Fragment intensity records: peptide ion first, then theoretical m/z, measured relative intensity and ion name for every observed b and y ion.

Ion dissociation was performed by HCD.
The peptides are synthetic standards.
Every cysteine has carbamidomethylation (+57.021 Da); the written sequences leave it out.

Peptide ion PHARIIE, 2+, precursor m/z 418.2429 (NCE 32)
148.060: 9.0 "y1",
231.632: 10.0 "b4(2+)",
235.119: 30.0 "b2",
261.145: 4.0 "y2",
288.174: 9.0 "b5(2+)",
344.716: 6.0 "b6(2+)",
369.716: 100.0 "y6(2+)",
462.257: 5.0 "b4",
530.330: 8.0 "y4",
575.341: 8.0 "b5",
601.367: 90.0 "y5",
688.425: 2.0 "b6",
738.426: 62.0 "y6"

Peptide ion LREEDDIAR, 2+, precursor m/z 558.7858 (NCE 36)
175.119: 54.0 "y1",
246.156: 7.0 "y2",
270.192: 8.0 "b2",
359.240: 66.0 "y3",
379.669: 4.0 "b6(2+)",
399.235: 3.0 "b3",
474.267: 32.0 "y4",
502.244: 8.0 "y8(2+)",
528.278: 8.0 "b4",
589.294: 12.0 "y5",
643.305: 33.0 "b5",
718.337: 13.0 "y6",
758.332: 100.0 "b6",
847.379: 36.0 "y7",
871.416: 20.0 "b7",
942.453: 14.0 "b8"

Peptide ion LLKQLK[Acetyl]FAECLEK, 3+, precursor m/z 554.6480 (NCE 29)
147.113: 6.0 "y1",
227.175: 12.0 "b2",
276.155: 5.0 "y2",
355.270: 1.0 "b3",
375.179: 2.0 "y6(2+)",
383.763: 13.0 "b6(2+)",
389.239: 4.0 "y3",
448.713: 5.0 "y7(2+)",
457.297: 3.0 "b7(2+)",
483.329: 8.0 "b4",
492.816: 1.0 "b8(2+)",
533.766: 8.0 "y8(2+)",
549.270: 14.0 "y4",
590.308: 1.0 "y9(2+)",
596.413: 14.0 "b5",
654.337: 3.0 "y10(2+)",
678.313: 29.0 "y5",
718.384: 100.0 "y11(2+)",
749.350: 48.0 "y6",
766.519: 12.0 "b6",
774.926: 56.0 "y12(2+)",
896.418: 69.0 "y7",
913.587: 3.0 "b7",
1066.524: 6.0 "y8",
1179.608: 7.0 "y9",
1307.666: 4.0 "y10"

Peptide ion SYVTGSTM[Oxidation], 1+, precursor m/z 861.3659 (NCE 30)
166.053: 67.0 "y1",
251.103: 38.0 "b2",
267.101: 68.0 "y2",
350.171: 18.0 "b3",
354.133: 25.0 "y3",
411.154: 100.0 "y4",
451.219: 28.0 "b4",
512.202: 42.0 "y5"

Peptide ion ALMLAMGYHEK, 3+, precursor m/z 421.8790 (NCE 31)
147.113: 8.0 "y1",
185.128: 44.0 "b2",
207.111: 1.0 "y3(2+)",
276.155: 5.0 "y2",
316.169: 24.0 "b3",
382.673: 12.0 "y6(2+)",
413.214: 28.0 "y3",
418.192: 10.0 "y7(2+)",
429.253: 2.0 "b4",
474.734: 10.0 "y8(2+)",
540.254: 5.0 "y9(2+)",
576.278: 8.0 "y4",
633.299: 56.0 "y5",
764.340: 57.0 "y6",
835.377: 100.0 "y7",
948.461: 27.0 "y8",
1079.501: 2.0 "y9"

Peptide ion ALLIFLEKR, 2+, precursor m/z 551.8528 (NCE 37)
175.119: 26.0 "y1",
185.128: 53.0 "b2",
298.213: 30.0 "b3",
303.214: 26.0 "y2",
346.708: 9.0 "y5(2+)",
403.250: 6.0 "y6(2+)",
432.257: 17.0 "y3",
545.341: 26.0 "y4",
692.409: 100.0 "y5",
805.493: 60.0 "y6",
918.577: 45.0 "y7"